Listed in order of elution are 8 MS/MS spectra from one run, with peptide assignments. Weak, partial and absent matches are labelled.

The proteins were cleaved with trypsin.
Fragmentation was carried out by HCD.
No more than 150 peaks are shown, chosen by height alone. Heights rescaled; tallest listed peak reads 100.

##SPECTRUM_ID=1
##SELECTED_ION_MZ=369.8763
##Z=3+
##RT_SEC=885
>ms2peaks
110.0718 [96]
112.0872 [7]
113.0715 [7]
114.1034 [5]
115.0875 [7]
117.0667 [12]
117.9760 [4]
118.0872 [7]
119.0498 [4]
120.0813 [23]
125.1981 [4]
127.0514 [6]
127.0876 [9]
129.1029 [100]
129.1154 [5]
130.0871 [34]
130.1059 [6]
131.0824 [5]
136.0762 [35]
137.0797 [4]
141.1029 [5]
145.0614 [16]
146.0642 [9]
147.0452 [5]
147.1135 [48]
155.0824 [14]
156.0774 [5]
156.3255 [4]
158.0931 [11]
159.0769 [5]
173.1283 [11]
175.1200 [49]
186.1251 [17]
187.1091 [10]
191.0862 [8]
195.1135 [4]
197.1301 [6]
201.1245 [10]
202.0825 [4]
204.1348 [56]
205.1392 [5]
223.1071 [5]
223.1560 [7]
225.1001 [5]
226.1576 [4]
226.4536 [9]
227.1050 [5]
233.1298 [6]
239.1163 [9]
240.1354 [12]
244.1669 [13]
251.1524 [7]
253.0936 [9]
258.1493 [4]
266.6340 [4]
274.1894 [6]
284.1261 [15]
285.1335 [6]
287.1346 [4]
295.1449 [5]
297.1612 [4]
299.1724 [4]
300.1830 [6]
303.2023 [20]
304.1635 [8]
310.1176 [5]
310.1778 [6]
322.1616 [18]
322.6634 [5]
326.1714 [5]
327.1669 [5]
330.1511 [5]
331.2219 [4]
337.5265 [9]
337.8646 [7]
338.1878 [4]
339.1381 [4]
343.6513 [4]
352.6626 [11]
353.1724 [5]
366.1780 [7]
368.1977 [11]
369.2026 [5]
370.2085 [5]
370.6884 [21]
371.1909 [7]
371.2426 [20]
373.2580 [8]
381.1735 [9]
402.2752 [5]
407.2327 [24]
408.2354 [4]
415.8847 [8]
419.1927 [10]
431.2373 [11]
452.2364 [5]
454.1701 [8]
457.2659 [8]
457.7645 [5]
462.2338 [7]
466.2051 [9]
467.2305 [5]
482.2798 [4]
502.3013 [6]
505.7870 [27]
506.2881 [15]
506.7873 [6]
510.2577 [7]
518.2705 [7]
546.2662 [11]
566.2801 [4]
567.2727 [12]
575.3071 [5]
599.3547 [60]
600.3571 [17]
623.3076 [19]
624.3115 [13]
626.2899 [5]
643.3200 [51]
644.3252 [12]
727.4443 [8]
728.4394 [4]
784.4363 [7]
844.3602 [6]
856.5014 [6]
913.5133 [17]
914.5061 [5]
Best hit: PPGEKPEVVR (prob. 0.99)
Ion assignments:
y5	599.3547
y1	175.1200
y9 2+	505.7870
y5 iso1	600.3571
y8	913.5133
y9 2+ iso1	506.2881
y1-NH3	158.0931
y9 3+	337.5265
b4	381.1735
y8 2+	457.2659
y6	727.4443
y3	373.2580
imm R-NH3	112.0872
y9 3+ iso1	337.8646
y9 2+ iso2	506.7873
y5 2+	300.1830
y2	274.1894
y4	502.3013
y7	856.5014
y8 2+ iso1	457.7645
imm R	129.1154
b2	195.1135

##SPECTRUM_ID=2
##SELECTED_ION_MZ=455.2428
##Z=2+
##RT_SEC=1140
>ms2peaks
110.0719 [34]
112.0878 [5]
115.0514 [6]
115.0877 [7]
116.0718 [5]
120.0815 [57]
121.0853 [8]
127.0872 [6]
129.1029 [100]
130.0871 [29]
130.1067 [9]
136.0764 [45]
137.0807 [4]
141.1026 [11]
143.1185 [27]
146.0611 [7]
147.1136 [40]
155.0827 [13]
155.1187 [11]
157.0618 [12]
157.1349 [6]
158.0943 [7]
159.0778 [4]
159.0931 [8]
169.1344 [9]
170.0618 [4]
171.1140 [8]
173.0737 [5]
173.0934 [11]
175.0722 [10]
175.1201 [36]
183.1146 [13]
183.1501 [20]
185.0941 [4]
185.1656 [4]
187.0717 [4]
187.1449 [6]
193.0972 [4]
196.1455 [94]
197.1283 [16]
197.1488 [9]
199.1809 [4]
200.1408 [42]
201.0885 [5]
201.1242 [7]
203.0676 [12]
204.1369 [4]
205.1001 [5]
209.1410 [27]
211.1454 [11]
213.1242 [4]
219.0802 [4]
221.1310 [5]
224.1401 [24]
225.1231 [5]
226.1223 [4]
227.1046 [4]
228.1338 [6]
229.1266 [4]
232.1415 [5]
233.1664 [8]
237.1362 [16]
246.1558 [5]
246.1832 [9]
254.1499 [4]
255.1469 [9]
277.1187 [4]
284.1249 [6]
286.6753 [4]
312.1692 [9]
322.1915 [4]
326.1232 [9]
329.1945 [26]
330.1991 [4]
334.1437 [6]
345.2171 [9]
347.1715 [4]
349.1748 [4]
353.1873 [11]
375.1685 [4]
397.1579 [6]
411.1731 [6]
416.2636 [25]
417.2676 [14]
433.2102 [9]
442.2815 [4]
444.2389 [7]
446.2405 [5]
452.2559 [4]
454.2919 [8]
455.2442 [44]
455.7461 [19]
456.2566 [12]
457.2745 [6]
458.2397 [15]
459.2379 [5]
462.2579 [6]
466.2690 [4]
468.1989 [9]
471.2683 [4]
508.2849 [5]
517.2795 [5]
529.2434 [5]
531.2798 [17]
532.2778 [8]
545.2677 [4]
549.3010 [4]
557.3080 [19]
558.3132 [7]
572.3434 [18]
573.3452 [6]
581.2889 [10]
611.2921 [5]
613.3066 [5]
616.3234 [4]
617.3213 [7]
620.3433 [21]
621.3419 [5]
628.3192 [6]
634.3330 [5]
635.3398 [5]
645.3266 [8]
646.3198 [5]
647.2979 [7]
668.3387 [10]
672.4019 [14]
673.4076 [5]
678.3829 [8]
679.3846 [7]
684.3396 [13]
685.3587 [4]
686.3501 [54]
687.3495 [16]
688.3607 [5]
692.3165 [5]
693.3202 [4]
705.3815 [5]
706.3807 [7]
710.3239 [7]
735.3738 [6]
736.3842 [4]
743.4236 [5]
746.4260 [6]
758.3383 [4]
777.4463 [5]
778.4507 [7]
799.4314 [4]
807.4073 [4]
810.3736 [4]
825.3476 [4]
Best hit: unassigned

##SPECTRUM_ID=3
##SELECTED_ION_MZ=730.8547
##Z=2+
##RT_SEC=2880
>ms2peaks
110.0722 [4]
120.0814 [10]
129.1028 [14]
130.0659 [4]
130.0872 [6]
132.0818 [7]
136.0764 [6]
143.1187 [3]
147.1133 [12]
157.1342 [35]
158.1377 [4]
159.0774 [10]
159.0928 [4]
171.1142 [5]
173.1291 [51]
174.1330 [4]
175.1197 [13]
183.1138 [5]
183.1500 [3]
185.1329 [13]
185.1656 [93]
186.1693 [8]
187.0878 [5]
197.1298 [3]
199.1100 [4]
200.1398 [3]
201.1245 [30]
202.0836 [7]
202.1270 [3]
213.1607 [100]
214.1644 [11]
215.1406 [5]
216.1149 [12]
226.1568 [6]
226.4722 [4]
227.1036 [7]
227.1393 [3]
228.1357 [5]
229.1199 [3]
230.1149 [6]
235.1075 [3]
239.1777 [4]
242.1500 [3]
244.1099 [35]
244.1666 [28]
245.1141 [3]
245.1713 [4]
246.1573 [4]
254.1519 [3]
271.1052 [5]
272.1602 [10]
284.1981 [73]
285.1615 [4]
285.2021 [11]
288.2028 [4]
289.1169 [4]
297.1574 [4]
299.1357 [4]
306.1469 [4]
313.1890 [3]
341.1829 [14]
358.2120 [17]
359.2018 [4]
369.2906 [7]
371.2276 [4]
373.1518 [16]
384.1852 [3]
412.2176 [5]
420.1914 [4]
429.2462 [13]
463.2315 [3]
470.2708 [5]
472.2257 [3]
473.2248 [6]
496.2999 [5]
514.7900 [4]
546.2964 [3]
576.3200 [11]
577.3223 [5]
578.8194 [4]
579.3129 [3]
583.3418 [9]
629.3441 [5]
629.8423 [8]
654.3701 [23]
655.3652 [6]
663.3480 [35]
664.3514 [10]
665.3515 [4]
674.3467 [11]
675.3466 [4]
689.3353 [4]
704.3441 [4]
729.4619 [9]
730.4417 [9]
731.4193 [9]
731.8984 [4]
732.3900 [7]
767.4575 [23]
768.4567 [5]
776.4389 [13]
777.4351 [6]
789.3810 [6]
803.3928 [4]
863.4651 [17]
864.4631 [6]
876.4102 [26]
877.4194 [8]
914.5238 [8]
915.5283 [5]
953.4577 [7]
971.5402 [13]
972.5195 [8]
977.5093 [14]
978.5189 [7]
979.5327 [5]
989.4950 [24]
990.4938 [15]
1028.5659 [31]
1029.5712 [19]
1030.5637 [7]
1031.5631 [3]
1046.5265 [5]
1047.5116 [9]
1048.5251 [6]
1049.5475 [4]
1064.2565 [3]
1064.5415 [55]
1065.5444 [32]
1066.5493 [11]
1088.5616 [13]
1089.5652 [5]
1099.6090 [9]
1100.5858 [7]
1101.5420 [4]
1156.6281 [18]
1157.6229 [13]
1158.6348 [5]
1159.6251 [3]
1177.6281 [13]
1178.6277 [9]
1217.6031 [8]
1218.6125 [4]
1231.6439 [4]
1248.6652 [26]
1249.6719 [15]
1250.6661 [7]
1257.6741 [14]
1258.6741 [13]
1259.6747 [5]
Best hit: GWEVLSDQEQ[Deamidated]IR (prob. 0.45); or GWEVLSDQ[Deamidated]EQIR (prob. 0.40)
These differ only in where the modification sits.
Ion assignments for the first candidate:
b2	244.1099
y7	876.4102
y8	989.4950
b3	373.1518
y8 iso1	990.4938
y1	175.1197
y9	1088.5616
a2	216.1149
y5	674.3467
y10	1217.6031
y7 iso1	877.4194
y6	789.3810
y9 iso1	1089.5652
imm W	159.0928
y2	288.2028
y5 iso1	675.3466
y10 iso1	1218.6125
b4	472.2257
b2 iso1	245.1141
y4	546.2964

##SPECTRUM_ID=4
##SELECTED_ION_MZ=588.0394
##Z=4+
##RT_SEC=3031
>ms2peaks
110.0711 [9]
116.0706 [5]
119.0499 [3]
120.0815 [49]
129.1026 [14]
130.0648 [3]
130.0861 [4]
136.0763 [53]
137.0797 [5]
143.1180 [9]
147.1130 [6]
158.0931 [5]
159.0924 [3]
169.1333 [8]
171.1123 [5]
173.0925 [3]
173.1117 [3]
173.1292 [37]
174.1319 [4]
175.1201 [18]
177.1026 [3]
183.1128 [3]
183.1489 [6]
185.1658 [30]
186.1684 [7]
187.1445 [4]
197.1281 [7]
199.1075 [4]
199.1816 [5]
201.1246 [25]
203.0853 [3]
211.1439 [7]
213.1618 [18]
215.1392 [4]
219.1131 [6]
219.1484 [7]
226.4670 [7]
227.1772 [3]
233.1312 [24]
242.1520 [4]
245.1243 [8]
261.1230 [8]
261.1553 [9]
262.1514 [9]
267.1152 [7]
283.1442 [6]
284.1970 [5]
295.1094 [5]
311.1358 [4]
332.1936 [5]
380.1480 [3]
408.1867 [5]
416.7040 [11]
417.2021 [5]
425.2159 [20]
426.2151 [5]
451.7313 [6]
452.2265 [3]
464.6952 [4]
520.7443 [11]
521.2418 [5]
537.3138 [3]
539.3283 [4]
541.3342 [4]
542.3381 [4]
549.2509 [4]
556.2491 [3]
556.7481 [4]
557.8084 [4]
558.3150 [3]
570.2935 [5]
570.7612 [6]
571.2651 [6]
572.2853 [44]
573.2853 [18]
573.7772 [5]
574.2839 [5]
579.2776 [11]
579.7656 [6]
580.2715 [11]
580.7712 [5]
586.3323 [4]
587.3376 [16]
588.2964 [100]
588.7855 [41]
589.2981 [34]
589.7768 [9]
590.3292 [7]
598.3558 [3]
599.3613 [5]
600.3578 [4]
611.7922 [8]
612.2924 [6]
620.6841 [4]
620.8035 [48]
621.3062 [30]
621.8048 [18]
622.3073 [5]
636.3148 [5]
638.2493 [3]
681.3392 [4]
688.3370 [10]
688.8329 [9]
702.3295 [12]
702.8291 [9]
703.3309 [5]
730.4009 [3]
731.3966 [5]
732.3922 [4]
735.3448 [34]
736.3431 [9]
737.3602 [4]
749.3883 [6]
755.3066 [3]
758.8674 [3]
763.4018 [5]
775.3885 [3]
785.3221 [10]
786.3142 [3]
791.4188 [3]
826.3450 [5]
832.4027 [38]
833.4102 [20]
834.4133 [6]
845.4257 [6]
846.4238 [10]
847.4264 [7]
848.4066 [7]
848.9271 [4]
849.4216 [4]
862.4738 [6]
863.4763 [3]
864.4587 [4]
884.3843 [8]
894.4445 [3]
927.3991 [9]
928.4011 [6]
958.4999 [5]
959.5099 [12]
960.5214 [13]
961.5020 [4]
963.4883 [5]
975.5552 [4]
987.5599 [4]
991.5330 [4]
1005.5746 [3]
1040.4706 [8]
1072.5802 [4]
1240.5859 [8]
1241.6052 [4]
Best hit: SLLTAHTHTYDYLPYFYSR selected as M+1 (prob. 0.99)
Ion assignments:
imm Y	136.0763
imm F	120.0815
b11 2+	620.8035
y4	572.2853
y6	832.4027
a2	173.1292
y5	735.3448
b11 2+ iso1	621.3062
b2	201.1246
internal PY-CO	233.1312
y3	425.2159
y6 iso1	833.4102
b11 2+ iso2	621.8048
y4 iso1	573.2853
y1	175.1201
b12 2+	702.3295
y6 2+	416.7040
y5 iso1	736.3431
b12 2+ iso1	702.8291
y2	262.1514
imm H	110.0711
internal PY	261.1230
b11-H2O 2+	611.7922
y2-NH3	245.1243
internal LT-H2O	197.1281
internal LP	211.1439
internal LP-CO	183.1489
b11-H2O 2+ iso1	612.2924
y6 iso2	834.4133
internal LL-CO	199.1816
y4 iso2	574.2839
b12 2+ iso2	703.3309
y3 iso1	426.2151
y1-NH3	158.0931
b11 2+ iso3	622.3073
y3-NH3	408.1867
imm Y iso1	137.0797
y6 2+ iso1	417.2021
internal LT	215.1392
internal LT-CO	187.1445
a2 iso1	174.1319
b2-H2O	183.1128
internal LL	227.1772
internal TA	173.0925
internal TYD	380.1480

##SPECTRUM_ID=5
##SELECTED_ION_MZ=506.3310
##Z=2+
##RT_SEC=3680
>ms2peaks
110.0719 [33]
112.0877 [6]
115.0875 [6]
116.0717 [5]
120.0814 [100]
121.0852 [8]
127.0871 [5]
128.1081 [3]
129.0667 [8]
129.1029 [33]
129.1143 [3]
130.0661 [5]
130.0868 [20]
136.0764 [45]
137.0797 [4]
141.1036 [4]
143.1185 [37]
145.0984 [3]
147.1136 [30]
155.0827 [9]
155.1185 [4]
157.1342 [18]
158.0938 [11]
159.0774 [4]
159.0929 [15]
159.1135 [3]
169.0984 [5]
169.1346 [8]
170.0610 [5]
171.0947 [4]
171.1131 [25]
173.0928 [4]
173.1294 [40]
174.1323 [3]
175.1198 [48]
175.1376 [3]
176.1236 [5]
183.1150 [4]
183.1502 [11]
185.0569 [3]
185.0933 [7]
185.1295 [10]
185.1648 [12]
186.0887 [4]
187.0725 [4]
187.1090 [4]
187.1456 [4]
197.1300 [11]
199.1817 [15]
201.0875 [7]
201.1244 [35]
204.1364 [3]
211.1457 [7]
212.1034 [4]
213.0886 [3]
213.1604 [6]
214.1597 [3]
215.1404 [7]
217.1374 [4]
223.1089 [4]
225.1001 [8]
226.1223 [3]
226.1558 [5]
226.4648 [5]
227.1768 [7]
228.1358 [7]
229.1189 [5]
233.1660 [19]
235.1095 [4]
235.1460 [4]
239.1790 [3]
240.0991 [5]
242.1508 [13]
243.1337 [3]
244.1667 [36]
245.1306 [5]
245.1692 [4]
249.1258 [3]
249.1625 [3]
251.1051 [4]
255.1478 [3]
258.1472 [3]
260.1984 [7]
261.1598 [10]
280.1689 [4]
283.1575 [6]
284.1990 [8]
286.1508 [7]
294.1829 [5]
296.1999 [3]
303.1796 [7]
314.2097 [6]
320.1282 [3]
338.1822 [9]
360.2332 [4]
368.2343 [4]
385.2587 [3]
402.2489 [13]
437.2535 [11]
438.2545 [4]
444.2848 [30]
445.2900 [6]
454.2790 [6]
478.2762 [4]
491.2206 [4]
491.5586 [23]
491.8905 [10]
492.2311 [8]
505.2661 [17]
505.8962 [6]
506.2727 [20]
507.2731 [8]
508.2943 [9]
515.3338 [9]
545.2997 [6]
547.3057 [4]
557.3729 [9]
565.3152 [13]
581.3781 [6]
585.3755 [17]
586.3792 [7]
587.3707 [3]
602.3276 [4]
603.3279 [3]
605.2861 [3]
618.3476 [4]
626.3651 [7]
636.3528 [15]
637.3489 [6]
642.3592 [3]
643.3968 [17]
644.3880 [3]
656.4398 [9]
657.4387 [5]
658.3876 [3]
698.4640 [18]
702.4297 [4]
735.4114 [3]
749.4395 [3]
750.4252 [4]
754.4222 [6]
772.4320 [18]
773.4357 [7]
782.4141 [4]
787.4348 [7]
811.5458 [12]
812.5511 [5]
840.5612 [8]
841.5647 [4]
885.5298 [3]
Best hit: SLLLLSPLR (prob. 0.55)
Ion assignments:
y1	175.1198
a2	173.1294
b2	201.1244
y6	698.4640
y5	585.3755
y7	811.5458
y1-NH3	158.0938
y4-NH3 2+	228.1358
y5 iso1	586.3792
imm R-NH3	112.0877
b3	314.2097
y4-H2O	454.2790
y7 iso1	812.5511
y1 iso1	176.1236
y3-NH3	368.2343
b2-H2O	183.1150
y3	385.2587
imm R	129.1143
a2 iso1	174.1323
b3-H2O	296.1999

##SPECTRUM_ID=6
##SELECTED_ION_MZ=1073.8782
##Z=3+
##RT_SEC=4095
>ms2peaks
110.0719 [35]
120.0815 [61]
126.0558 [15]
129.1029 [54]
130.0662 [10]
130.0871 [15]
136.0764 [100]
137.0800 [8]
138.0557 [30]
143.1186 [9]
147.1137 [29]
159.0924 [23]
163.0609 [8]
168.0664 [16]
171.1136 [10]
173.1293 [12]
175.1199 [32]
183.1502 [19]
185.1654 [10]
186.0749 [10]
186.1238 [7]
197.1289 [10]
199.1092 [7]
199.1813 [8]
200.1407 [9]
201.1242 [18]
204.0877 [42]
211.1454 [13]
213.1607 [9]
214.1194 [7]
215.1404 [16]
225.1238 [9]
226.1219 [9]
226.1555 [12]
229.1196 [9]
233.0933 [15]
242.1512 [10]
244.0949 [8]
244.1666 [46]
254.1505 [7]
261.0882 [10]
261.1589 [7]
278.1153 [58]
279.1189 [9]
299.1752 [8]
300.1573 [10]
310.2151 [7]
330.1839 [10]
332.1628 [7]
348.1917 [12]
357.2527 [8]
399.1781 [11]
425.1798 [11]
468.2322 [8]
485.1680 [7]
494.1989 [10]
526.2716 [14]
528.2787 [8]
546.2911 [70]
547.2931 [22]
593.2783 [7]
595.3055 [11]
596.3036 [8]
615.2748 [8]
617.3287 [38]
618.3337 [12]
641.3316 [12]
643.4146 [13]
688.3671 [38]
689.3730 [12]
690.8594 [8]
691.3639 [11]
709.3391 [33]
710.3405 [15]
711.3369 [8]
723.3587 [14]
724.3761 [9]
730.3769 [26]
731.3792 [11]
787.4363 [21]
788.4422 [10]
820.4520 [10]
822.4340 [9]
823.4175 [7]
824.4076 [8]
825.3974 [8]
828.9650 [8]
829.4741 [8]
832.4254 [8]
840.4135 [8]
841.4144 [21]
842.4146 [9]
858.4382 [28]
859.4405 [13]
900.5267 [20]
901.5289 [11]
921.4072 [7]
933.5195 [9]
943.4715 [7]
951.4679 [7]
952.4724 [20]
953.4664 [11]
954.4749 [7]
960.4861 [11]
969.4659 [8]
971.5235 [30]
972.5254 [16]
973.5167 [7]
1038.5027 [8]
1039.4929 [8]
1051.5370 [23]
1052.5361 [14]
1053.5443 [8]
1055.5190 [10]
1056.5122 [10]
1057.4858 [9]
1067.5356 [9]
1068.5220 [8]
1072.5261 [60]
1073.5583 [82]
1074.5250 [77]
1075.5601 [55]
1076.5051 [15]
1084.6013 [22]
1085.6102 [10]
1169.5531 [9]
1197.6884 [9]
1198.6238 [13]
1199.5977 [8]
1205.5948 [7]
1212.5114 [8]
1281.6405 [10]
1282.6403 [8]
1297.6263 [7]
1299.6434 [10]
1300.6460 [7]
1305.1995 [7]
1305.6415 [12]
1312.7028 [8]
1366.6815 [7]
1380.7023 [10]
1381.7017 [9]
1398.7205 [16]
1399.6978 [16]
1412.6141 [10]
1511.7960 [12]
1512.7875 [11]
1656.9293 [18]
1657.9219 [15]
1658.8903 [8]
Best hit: HFNPVQTQVFTVLYNSDDNVLVAAPTGSGK selected as M+1 (prob. 0.95)
Ion assignments:
imm Y	136.0764
y6	546.2911
imm F	120.0815
internal YN	278.1153
y21-H2O 2+	1075.5601
y1-H2O	129.1029
y8	688.3671
y7	617.3287
imm H	110.0719
y1	147.1137
b9	1051.5370
y6 iso1	547.2931
y9	787.4363
y10	900.5267
b8	952.4724
internal TV	201.1242
b12	1398.7205
y1-NH3	130.0871
b9 iso1	1052.5361
b9 2+	526.2716
b6	723.3587
b10	1198.6238
y8 iso1	689.3730
internal TV-CO	173.1293
y7 iso1	618.3337
b13	1511.7960
y4	348.1917
b11-H2O 2+	641.3316
b12-NH3 2+	691.3639
b3	399.1781
b13 iso1	1512.7875
y19 2+	960.4861
y10 iso1	901.5289
b5	595.3055
b11-H2O	1281.6405
b11	1299.6434
internal VAA	242.1512
b12-H2O	1380.7023
internal PV	197.1289
internal VA	171.1136
y7-H2O 2+	300.1573
y9 iso1	788.4422
y4-H2O	330.1839
internal VL-CO	185.1654
y5 2+	225.1238
internal YN iso1	279.1189
internal VA-CO	143.1186
b12-H2O iso1	1381.7017
internal VL	213.1607
p-H2O 3+	1067.5356
b5 iso1	596.3036
y6-H2O	528.2787
b7	824.4076
b11-H2O iso1	1282.6403
b12-H2O 2+	690.8594
b9 iso2	1053.5443
b8-NH3 2+	468.2322
imm Y iso1	137.0800
internal NV	214.1194
internal PT	199.1092
b11 iso1	1300.6460
y2-H2O	186.1238

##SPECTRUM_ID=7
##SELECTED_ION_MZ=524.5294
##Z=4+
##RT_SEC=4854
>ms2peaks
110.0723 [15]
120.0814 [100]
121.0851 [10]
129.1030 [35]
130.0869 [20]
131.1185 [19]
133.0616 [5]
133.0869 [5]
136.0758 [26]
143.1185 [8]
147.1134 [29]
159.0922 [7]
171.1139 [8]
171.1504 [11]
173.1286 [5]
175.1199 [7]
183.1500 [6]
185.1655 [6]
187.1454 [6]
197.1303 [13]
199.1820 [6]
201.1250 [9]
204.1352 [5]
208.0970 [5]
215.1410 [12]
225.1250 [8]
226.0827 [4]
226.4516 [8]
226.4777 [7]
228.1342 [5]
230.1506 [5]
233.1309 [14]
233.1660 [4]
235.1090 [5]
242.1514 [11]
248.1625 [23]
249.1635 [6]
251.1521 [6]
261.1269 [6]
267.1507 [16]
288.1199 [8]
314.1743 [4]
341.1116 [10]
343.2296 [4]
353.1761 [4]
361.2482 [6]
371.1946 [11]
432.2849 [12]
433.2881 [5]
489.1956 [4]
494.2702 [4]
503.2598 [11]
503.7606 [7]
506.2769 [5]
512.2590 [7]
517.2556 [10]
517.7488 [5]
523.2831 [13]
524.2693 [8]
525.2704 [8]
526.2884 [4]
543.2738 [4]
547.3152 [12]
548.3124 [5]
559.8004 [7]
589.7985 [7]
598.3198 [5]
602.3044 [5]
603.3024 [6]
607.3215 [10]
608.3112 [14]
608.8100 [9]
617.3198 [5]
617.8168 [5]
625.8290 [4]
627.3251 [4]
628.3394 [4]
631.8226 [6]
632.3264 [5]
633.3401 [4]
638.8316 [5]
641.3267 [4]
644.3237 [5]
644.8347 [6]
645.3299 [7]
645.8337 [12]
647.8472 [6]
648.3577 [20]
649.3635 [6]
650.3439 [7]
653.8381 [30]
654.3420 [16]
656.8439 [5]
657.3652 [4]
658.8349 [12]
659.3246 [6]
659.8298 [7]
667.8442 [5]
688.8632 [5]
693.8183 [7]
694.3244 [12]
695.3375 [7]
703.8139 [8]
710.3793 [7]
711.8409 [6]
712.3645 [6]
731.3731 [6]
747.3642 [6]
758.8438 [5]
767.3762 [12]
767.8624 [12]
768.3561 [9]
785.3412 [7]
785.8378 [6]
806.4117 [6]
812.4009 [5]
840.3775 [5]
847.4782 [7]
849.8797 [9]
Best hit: not identified

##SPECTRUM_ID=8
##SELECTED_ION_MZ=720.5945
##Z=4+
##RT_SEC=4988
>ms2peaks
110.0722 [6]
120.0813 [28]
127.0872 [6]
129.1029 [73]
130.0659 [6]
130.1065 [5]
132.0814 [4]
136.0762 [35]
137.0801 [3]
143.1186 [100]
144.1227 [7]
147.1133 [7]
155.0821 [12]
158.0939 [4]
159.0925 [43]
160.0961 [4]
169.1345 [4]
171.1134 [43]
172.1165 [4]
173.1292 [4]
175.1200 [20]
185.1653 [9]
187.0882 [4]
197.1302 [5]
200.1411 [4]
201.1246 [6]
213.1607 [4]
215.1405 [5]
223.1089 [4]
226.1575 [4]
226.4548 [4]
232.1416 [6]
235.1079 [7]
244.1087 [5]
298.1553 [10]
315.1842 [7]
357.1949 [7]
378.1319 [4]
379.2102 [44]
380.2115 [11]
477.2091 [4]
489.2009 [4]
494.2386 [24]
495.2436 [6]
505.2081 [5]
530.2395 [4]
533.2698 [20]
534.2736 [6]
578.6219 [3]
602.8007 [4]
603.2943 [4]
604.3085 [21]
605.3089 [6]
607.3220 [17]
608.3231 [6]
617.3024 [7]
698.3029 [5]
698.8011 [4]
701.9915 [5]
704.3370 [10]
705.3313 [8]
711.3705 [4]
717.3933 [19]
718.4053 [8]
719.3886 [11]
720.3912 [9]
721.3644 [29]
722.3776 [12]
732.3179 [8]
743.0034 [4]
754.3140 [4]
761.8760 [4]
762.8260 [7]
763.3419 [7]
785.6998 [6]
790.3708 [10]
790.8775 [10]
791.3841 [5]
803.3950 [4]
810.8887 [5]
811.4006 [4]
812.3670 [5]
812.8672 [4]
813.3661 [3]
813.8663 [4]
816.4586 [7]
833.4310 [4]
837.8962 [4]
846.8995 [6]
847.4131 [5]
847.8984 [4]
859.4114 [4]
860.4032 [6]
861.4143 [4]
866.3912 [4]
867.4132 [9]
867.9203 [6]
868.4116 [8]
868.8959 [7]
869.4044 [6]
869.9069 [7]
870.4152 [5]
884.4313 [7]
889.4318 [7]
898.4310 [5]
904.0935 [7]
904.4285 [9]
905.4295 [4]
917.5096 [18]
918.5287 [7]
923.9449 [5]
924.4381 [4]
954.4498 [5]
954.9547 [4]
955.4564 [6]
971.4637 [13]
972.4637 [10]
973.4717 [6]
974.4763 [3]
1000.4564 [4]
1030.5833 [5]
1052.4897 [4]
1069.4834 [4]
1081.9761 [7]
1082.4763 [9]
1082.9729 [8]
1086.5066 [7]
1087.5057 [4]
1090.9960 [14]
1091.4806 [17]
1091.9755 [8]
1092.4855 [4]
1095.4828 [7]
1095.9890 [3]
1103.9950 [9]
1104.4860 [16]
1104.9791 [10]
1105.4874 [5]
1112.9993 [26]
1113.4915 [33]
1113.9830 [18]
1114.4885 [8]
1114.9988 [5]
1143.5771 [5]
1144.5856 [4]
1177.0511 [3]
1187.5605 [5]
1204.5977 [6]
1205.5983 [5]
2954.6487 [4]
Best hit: AVLGWKPEFDLVEGLTDSYNLDFGR and a calcium ion in place of two protons (+37.947 Da), position not fixed by the fragments (prob. 0.90)
Ion assignments:
a2	143.1186
y3	379.2102
b2	171.1134
imm W	159.0925
imm Y	136.0762
y19 2+ iso1	1113.4915
imm F	120.0813
y19 2+	1112.9993
y4	494.2386
y1	175.1200
y5	607.3220
y19-NH3 2+	1104.4860
y8	971.4637
y3 iso1	380.2115
b14 2+ iso1	790.8775
y8 iso1	972.4637
y6-NH3	704.3370
b14 2+	790.3708
y19-NH3 2+ iso1	1104.9791
y7-NH3	867.4132
y19-H2O 2+	1103.9950
internal VL-CO	185.1653
y7-NH3 iso1	868.4116
y15 2+	868.8959
y7	884.4313
y9	1086.5066
internal WK	315.1842
a2 iso1	144.1227
internal LGW	357.1949
y13 2+	762.8260
y15 2+ iso2	869.9069
y5 iso1	608.3231
y2	232.1416
y4 iso1	495.2436
y15 2+ iso1	869.4044
y8 iso2	973.4717
internal GW	244.1087
internal LT-H2O	197.1302
y14 2+	812.3670
y19-NH3 2+ iso2	1105.4874
b10	1143.5771
internal LT	215.1405
y15 2+ iso3	870.4152
b14 2+ iso2	791.3841
y8-NH3	954.4498
internal PEFD	489.2009
b10 iso1	1144.5856
y14 2+ iso1	812.8672
y1-NH3	158.0939
imm W iso1	160.0961
y9 iso1	1087.5057
b2 iso1	172.1165
y9-NH3	1069.4834
b13 2+	761.8760
y14 2+ iso3	813.8663
y13-NH3 2+	754.3140
internal KP	226.1575
y4-NH3	477.2091
internal VL	213.1607
y14 2+ iso2	813.3661
imm Y iso1	137.0801
y20 2+	1177.0511
y8 iso3	974.4763